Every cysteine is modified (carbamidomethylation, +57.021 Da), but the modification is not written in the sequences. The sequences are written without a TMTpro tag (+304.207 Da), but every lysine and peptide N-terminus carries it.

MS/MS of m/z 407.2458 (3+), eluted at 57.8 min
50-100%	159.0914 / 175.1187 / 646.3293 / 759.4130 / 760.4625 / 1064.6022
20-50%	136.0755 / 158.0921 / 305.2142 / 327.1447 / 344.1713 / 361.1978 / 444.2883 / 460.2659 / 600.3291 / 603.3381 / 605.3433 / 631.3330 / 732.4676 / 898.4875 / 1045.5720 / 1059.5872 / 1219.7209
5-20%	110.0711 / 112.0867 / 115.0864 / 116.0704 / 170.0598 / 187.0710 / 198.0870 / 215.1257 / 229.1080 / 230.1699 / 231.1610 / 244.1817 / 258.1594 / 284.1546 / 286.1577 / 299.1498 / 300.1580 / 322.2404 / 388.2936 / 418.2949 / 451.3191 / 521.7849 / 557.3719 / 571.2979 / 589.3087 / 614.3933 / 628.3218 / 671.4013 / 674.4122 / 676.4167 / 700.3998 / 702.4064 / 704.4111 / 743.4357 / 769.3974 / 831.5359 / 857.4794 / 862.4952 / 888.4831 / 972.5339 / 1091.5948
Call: RLGEVWR [confident]
Modifications: only the fixed ones | Theoretical neutral mass: 1218.7158 Da | Share of listed intensity explained: 50% | Backbone bonds with an ion: 6 of 6 | From protein: Nestin (Nes, Q6P5H2) | Location: 182-188 | Residues the ladder does not order: none
Peaks accounted for:
  112.0867 imm. R-NH3
  158.0921 y1-NH3
  159.0914 imm. W
  175.1187 y1
  187.0710 internal GE
  231.1610 b1++
  305.2142 cleaved tag
  344.1713 y2-NH3
  361.1978 y2
  460.2659 y3
  557.3719 b2-NH3
  571.2979 y4-H2O
  589.3087 y4
  614.3933 b3-NH3
  628.3218 y5-H2O
  646.3293 y5
  732.4676 a4
  743.4357 b4-NH3
  759.4130 y6
  760.4625 b4
  1219.7209 parent

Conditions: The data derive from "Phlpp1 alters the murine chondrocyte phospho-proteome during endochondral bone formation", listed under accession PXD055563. The sample material stems from Mus musculus. Recorded for this sample: material: chondrocytes; extract: total protein (unenriched); fraction: 09. Digestion: trypsin. Note that the instrument was Orbitrap Fusion Lumos.